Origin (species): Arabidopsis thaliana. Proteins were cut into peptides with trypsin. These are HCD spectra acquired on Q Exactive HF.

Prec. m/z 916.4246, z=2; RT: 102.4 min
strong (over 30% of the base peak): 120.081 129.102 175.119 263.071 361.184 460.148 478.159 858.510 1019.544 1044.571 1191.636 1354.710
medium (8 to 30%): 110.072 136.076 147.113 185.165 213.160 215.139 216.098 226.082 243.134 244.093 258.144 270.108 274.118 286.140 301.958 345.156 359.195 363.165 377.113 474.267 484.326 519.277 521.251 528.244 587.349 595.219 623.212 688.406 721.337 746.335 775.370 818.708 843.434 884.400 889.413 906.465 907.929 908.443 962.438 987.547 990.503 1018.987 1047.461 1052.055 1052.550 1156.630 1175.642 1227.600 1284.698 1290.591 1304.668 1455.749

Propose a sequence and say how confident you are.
{"M[Oxidation]DNTYFGEGLTLLGER": "strong, 90%"}

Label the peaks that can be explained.
1044.571 = y10 | 1191.636 = y11 | 120.081 = Imm-F | 858.510 = y8 | 361.184 = y3 | 1354.710 = y12 | 478.159 = b4 | 263.071 = b2 | 175.119 = y1 | 460.148 = b4-H2O | 688.406 = y6 | 474.267 = y4 | 377.113 = b3 | 623.212 = b5-H2O | 1455.749 = y13 | 215.139 = int. LT | 987.547 = y9 | 136.076 = Imm-Y | 587.349 = y5 | 244.093 = int. GEG | 216.098 = int. NT | 226.082 = int. GEG-H2O
Apparently also in the isolation window: IVLEGVDKFNNLIGSVYYSDGDTVK (3+), giving 147.113 = y1 | 213.160 = b2 | 519.277 = y5 | 721.337 = y7 | 884.400 = y8 | 1047.461 = y9 | 1290.591 = y12